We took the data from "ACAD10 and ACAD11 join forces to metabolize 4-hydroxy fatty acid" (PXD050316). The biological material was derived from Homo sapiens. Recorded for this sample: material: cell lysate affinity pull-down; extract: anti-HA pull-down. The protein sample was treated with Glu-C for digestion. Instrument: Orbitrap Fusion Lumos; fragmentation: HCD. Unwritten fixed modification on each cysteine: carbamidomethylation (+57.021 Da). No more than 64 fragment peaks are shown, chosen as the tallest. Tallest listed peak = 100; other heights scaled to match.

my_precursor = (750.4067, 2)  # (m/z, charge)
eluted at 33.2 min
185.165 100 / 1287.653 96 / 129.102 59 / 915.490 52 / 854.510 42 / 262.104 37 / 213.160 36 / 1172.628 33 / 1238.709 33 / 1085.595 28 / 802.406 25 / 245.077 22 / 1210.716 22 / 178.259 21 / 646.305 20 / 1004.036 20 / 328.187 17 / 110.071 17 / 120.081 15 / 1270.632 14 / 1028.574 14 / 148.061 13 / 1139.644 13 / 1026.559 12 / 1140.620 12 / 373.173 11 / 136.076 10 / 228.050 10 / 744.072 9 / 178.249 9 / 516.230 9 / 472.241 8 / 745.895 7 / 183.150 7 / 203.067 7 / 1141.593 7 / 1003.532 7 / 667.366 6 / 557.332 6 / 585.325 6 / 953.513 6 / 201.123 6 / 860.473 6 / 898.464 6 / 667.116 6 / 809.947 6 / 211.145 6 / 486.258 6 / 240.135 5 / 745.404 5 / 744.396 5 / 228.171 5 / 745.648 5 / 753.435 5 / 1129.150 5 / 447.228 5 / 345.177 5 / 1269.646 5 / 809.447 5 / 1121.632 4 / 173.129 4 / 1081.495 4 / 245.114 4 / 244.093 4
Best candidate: LVDSGILRPSTVNE - confident, 99%
Modifications: none
Elemental formula: C64H110N18O23
Calculated mass: 1498.7991 Da
Explained intensity: 68%
Bonds covered: 10 of 13
From protein: Desmoplakin (DSP, P15924)
Protein positions: 2222-2235
Species: Homo sapiens
Observed mass: 1498.799 Da
Peak labels: 148.061 -> y1 | 173.129 -> TV-28 internal | 185.165 -> a2 | 201.123 -> TV internal | 203.067 -> DS internal | 213.160 -> b2 | 244.093 -> y2-18 | 245.077 -> y2-17 | 262.104 -> y2 | 328.187 -> b3 | 373.173 -> DSGI internal | 472.241 -> b5 | 557.332 -> a6 | 585.325 -> b6 | 646.305 -> y6 | 802.406 -> y7 | 854.510 -> b8 | 898.464 -> y8-17 | 915.490 -> y8 | 1028.574 -> y9 | 1085.595 -> y10 | 1121.632 -> b11-18 | 1139.644 -> b11 | 1172.628 -> y11 | 1210.716 -> a12 | 1238.709 -> b12 | 1269.646 -> y12-18 | 1270.632 -> y12-17 | 1287.653 -> y12